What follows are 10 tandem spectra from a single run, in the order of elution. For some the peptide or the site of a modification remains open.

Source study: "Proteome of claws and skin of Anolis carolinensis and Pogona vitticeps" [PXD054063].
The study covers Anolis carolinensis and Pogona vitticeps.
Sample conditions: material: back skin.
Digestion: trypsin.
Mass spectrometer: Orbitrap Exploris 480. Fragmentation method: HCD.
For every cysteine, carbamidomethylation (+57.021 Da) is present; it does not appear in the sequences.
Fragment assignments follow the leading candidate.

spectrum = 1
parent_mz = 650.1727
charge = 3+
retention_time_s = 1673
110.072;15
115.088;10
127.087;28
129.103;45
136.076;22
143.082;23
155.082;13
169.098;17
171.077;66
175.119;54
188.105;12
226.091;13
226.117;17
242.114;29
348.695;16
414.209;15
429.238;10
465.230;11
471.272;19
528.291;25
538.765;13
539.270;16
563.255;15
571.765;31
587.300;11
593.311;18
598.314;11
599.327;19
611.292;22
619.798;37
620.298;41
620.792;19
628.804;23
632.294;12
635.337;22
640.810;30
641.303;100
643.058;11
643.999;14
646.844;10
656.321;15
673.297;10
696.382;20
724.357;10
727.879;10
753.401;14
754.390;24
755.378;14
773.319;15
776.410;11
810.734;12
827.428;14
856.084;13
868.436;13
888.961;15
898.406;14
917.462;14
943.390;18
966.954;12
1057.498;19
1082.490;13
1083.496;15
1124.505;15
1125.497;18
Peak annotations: no assignments
Proposed sequence: no confident match

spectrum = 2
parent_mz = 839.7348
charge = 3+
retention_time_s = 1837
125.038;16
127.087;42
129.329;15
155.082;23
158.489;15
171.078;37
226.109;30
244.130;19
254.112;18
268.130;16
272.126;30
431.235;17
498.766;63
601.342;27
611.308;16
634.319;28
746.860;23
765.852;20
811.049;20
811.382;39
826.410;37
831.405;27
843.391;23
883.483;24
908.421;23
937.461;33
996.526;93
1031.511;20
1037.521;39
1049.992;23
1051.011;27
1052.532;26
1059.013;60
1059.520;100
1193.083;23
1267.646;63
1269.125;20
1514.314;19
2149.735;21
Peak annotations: no assignments
Proposed sequence: unassigned

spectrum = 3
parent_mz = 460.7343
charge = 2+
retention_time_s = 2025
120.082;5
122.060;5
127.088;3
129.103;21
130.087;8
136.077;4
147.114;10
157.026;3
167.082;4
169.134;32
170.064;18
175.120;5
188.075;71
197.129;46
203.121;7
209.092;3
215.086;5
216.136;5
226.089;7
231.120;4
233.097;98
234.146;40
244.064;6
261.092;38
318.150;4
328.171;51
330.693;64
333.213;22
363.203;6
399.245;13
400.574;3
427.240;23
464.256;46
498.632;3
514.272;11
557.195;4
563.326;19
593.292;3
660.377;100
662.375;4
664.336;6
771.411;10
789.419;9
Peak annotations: y1-H2O at 129.103, y1-NH3 at 130.087, y1 at 147.114, PV-CO internal at 169.134, PV internal at 197.129, y2-H2O at 216.136, a2 at 233.097, y2 at 234.146, b2 at 261.092, MVS internal at 318.150, PVM internal at 328.171, y6++ at 330.693, y3 at 333.213, PVMV internal at 427.240, y4 at 464.256, PVMVS internal at 514.272, y5 at 563.326, y6 at 660.377, y7-H2O at 771.411, y7 at 789.419
Proposed sequence: MEPVMVSK, probability 0.99

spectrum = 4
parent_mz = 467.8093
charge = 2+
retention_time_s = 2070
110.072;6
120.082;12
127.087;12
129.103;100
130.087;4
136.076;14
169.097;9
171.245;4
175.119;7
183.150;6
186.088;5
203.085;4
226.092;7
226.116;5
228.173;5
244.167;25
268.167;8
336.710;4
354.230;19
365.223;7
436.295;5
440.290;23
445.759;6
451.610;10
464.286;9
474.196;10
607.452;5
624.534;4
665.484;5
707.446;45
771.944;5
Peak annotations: y1-H2O at 129.103, y1-NH3 at 130.087, b2 at 228.173, y2 at 244.167, VPA internal at 268.167, y7++ at 354.230, PAVP internal at 365.223, y4 at 440.290, y7 at 707.446
Proposed sequence: KVPAVPVPK, probability 0.60

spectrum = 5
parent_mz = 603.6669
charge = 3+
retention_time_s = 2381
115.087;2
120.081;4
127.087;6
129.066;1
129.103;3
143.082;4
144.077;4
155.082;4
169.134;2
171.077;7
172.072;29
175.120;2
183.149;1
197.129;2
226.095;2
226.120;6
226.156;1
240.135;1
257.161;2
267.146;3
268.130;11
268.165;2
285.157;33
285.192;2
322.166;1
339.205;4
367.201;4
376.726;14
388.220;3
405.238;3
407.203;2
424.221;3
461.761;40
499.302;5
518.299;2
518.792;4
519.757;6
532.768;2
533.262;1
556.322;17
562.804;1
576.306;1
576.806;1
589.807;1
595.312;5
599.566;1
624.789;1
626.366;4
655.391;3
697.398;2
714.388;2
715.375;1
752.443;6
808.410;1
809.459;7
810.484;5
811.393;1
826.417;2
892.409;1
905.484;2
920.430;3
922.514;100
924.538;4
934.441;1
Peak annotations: no assignments
Proposed sequence: no peptide assigned

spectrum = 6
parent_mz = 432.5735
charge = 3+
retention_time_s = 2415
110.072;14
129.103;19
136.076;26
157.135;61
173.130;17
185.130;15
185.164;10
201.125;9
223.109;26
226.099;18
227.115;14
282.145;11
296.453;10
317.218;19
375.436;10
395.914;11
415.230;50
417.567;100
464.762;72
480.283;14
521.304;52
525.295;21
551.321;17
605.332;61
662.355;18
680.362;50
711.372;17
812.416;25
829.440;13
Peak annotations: no assignments
Proposed sequence: not identified

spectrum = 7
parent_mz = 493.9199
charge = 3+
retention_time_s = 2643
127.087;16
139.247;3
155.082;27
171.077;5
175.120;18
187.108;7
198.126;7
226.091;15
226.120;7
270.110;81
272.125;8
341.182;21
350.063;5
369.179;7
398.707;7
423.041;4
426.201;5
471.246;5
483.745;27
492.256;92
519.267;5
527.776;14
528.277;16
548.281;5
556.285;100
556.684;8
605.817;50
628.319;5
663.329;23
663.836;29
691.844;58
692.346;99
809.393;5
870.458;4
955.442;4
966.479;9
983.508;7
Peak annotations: a2 at 127.087, b2 at 155.082, y1 at 175.120, b3 at 270.110, y8-NH3++ at 483.745, y8++ at 492.256, y11++ at 605.817, y12++ at 663.329, y12++ 13C at 663.836, y8-NH3 at 966.479, y8 at 983.508
Proposed sequence: GPDGGLLSSTYEKR, probability 0.40

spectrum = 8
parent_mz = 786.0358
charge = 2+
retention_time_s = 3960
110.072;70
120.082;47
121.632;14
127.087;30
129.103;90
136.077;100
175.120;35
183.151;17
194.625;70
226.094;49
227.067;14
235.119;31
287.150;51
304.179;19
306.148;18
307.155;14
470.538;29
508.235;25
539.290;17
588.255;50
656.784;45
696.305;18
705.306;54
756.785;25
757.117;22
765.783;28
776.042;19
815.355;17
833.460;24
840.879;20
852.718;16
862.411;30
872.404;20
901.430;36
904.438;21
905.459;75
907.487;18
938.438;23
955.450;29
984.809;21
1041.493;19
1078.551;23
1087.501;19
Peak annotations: no assignments
Proposed sequence: no reliable match

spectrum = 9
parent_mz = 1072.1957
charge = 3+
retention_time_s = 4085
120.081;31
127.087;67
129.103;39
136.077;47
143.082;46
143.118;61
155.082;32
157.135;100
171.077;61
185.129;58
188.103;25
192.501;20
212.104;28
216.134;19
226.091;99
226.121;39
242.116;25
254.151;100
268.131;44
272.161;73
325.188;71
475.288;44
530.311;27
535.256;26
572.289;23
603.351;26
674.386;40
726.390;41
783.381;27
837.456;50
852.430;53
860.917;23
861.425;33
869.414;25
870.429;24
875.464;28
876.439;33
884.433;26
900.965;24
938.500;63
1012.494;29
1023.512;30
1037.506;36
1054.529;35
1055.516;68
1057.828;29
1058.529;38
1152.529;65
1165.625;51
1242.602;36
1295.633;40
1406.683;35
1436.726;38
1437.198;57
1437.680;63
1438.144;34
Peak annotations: y1-H2O at 129.103, Imm-Y at 136.077, a2 at 157.135, b2 at 185.129, y2-H2O at 216.134, b3-H2O at 254.151, b3 at 272.161, b4-H2O at 325.188, y4 at 475.288, y5 at 603.351, y6 at 674.386, y7 at 837.456, y15-NH3++ at 852.430, y8 at 938.500, y10 at 1165.625
Proposed sequence: ALSAPADDAKLYYDPNSQENLTYAQLQSK, probability 0.90

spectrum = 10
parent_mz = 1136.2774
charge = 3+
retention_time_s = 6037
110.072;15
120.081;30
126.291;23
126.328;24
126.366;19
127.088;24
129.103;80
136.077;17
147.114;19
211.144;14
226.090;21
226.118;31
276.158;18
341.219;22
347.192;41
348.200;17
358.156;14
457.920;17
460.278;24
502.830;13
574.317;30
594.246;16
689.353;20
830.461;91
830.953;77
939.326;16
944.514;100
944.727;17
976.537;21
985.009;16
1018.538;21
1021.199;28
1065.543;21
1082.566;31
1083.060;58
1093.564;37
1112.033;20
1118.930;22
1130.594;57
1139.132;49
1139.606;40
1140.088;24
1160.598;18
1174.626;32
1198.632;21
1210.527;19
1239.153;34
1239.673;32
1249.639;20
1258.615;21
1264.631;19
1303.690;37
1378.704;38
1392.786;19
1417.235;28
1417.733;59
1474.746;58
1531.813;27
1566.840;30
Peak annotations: Imm-F at 120.081, y1-H2O at 129.103, Imm-Y at 136.077, y1 at 147.114, y2 at 276.158, NLL internal at 341.219, y3 at 347.192, y4 at 460.278, y5 at 574.317, y6 at 689.353, b14++ at 830.461, b16++ at 944.514, b18++ at 1082.566, b18++ 13C at 1083.060, y19-NH3++ at 1093.564, parent-NH3+++ at 1130.594, b20++ at 1174.626, b21++ at 1239.153, b24++ at 1417.235, b24++ 13C at 1417.733
Proposed sequence: GFTYNRPLRVNLLDLDFELAEQLDNIAEK, probability 0.90